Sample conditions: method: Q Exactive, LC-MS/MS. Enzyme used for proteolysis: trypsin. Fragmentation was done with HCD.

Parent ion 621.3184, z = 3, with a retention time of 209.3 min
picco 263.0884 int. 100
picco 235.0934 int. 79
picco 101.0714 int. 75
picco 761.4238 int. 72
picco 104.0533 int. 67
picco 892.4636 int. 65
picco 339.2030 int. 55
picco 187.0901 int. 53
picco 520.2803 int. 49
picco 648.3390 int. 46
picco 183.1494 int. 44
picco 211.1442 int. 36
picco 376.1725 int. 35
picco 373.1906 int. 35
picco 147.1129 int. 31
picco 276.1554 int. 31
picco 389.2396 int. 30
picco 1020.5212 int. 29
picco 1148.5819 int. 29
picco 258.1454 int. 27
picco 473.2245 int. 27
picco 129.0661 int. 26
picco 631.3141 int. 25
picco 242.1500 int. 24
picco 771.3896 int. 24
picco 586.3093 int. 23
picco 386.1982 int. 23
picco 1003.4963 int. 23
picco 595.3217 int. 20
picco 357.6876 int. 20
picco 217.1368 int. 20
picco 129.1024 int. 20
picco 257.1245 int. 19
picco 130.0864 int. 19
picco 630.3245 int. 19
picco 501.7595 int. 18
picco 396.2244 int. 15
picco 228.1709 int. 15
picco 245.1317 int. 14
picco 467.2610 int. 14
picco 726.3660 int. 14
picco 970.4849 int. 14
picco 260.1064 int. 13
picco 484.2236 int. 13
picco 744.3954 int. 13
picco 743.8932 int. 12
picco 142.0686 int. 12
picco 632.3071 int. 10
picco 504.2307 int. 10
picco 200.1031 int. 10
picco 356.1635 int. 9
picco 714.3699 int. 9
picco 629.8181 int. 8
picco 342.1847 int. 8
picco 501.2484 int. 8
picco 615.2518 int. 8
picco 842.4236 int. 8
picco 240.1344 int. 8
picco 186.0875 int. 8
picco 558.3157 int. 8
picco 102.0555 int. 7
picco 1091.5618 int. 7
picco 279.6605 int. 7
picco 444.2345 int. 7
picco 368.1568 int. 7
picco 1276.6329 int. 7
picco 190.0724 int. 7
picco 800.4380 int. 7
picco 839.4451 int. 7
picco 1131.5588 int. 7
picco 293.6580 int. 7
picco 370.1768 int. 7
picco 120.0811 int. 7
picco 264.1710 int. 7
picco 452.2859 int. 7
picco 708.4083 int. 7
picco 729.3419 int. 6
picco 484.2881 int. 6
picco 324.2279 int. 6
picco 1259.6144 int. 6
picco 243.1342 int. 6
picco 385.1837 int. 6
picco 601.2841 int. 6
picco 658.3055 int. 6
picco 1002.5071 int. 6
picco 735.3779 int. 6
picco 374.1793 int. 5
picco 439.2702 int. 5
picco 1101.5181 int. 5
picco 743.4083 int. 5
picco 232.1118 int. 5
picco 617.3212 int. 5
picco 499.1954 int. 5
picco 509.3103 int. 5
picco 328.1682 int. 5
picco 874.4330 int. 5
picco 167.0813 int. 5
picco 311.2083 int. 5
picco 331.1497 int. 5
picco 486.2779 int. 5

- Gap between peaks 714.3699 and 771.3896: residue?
  Observed difference: 57.0197. Matching residue: glycine (G). Residue mass: 57.0215.

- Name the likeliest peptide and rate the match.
  1) MMLPLQGAQMLQMLEK | 0.99

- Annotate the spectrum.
  147.1129 y1 +K, 276.1554 y2 +E, 389.2396 y3 +L, 520.2803 y4 +M, 648.3390 y5 +Q, 761.4238 y6 +L, 892.4636 y7 +M, 1020.5212 y8 +Q, 1091.5618 y9 +A, 1148.5819 y10 +G, 1276.6329 y11 +Q, 743.8932 y13++ +PL, 800.4380 y14++ +L, 263.0884 b2 +MM, 376.1725 b3 +L, 473.2245 b4 +P, 586.3093 b5 +L, 714.3699 b6 +Q, 771.3896 b7 +G, 842.4236 b8 +A, 970.4849 b9 +Q, 1101.5181 b10 +M, 129.1024 y1-H2O, 130.0864 y1-NH3, 258.1454 y2-H2O, 630.3245 y5-H2O, 631.3141 y5-NH3, 743.4083 y6-H2O, 744.3954 y6-NH3, 1002.5071 y8-H2O, 1003.4963 y8-NH3, 501.7595 y8-H2O++, 1131.5588 y10-NH3, 1259.6144 y11-NH3, 629.8181 y11-H2O++, 735.3779 y13-NH3++, 235.0934 a2, 558.3157 a5, 129.0661 GA internal, 183.1494 LP-CO internal, 186.0875 QG internal, 200.1031 AQ internal, 211.1442 LP internal, 217.1368 ML-CO internal, 232.1118 QM-CO internal, 242.1500 LQ internal, 243.1342 LE internal, 245.1317 ML internal, 257.1245 QGA internal, 260.1064 QM internal, 324.2279 LPL internal, 339.2030 PLQ internal, 342.1847 MLP internal, 373.1906 QML internal, 385.1837 QGAQ internal, 396.2244 PLQG internal, 452.2859 LPLQ internal, 467.2610 PLQGA internal, 486.2779 LQML internal, 501.2484 QMLQ internal, 504.2307 MLQM internal, 595.3217 PLQGAQ internal, 101.0714 imm. Q, 102.0555 imm. E, 104.0533 imm. M